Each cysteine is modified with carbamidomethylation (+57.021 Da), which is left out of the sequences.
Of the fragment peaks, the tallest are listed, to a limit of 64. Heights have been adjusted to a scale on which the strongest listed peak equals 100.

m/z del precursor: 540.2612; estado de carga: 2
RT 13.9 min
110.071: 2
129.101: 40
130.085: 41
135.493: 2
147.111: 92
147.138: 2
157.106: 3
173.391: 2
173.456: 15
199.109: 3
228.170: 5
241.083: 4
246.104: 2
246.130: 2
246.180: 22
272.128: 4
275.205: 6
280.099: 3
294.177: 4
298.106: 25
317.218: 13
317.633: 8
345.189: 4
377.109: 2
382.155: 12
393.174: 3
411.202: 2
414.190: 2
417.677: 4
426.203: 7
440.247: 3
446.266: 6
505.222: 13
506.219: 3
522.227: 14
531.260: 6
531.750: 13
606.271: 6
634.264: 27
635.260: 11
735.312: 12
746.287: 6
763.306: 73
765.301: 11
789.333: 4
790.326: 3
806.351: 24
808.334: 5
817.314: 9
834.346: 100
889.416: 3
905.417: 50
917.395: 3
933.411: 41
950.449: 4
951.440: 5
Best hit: RTSCEEAVK (0.99)
Mods: only the fixed ones
Share of listed intensity explained: 79%
Bond coverage: 6 of 8
From protein: Galactokinase (galK, Q8RHD0)
Position in protein: 228-236
Observed mass: 1078.508 Da
Assignments:
y1-H2O: 129.101
y1-NH3: 130.085
y1: 147.111
y2-H2O: 228.170
y2: 246.180
y3: 317.218
b5++: 317.633
b3: 345.189
b6++: 382.155
b7++: 417.677
y4: 446.266
b4: 505.222
p-H2O++: 531.260
p-NH3++: 531.750
a5: 606.271
b5: 634.264
a6: 735.312
b6-NH3: 746.287
b6: 763.306
a7: 806.351
b7-NH3: 817.314
b7: 834.346
y8-H2O: 905.417
b8: 933.411

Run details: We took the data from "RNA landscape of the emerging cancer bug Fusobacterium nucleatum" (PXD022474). Organism(s): Fusobacterium nucleatum subsp. nucleatum ATCC 23726. The peptides come from proteins digested with trypsin. Instrument used: Orbitrap Fusion. Fragmentation used: HCD.